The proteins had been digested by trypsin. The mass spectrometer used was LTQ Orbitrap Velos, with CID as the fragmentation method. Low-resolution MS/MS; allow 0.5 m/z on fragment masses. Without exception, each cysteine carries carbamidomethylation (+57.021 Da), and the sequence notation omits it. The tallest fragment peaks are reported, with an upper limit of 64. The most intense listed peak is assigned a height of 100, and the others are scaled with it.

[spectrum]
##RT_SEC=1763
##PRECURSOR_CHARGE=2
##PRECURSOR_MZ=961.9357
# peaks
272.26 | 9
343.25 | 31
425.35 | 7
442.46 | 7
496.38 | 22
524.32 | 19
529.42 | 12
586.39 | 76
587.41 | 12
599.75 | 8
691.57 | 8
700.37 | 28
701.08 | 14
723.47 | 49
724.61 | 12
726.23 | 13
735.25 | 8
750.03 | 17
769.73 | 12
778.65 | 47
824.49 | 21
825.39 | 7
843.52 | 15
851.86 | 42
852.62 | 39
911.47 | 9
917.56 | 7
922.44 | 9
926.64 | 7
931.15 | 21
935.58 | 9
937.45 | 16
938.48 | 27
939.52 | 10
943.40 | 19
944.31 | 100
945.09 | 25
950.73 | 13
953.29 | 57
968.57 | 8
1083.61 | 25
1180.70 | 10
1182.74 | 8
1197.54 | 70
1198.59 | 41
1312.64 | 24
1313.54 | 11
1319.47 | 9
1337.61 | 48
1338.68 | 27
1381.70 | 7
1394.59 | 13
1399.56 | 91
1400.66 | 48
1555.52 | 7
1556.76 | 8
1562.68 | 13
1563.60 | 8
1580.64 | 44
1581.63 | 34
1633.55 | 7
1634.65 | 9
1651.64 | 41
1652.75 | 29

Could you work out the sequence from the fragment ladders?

The precursor at m/z 961.9357 with charge 2+ has a neutral mass of 1921.857 Da.

y fragments, read from the C-terminus, starting with one water and one proton (19.018):
y2 272.26: +253.24 = a gap that fits P + R (order open)
y3 343.25: +70.99 = A
y4 442.46: +99.21 = V
y5 529.42: +86.96 = S
y6 586.39: +56.97 = G
y7 723.47: +137.08 = H
y8 824.49: +101.02 = T
y9 911.47: +86.98 = S
y10 968.57: +57.10 = G
y11 1083.61: +115.04 = D
y12 1197.54: +113.93 = N
y13 1312.64: +115.10 = D
y14 1399.56: +86.92 = S
Intact peptide (MH+) less the final y ion: 523.30 = residues left unassigned

b ladder (N-terminus first), start = proton (1.007):
b? 524.32: +523.31 = residues left unassigned
b? 726.23: +201.91 = a gap that fits A + M, or D + S, or T + T (order open)
b? 1337.61: +611.38 = residues left unassigned
b? 1394.59: +56.98 = G
b? 1580.64: +186.05 = a gap that fits W, or A + D, or E + G, or S + V (order open)
b? 1651.64: +71.00 = A
MH+ less water exceeds the last b ion by 253.21, corresponding to a gap that fits P + R (order open)

What the steps support is [gap 523.31]SDNDGSTHGSVA[gap 253.24]; they leave the rest open.

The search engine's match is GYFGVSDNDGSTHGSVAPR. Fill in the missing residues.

GYFGV accounts for the 523.31 gap (calc. 523.243).
PR accounts for the 253.24 gap (calc. 253.154).
Calculated mass 1921.855 Da; observed 1921.857 Da.

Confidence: 99%
Labelled peaks:
272.26: y2 +PR
343.25: y3 +A
442.46: y4 +V
529.42: y5 +S
586.39: y6 +G
723.47: y7 +H
824.49: y8 +T
911.47: y9 +S
968.57: y10 +G
1083.61: y11 +D
1197.54: y12 +N
1312.64: y13 +D
1399.56: y14 +S
700.37: y14^2+
750.03: y15^2+ +V
778.65: y16^2+ +G
851.86: y17^2+ +F
524.32: b5
726.23: b7 +SD
1337.61: b13
1394.59: b14 +G
1580.64: b16 +SV
1651.64: b17 +A
1381.70: y14-18
691.57: y14-18^2+
937.45: b9-18
938.48: b9-17
1562.68: b16-18
1634.65: b17-17
496.38: a5
953.29: p-18^2+
587.41: y6 13C
724.61: y7 13C
825.39: y8 13C
939.52: b9-17 13C
1198.59: y12 13C
1313.54: y13 13C
1338.68: b13 13C
1400.66: y14 13C
1581.63: b16 13C
1652.75: b17 13C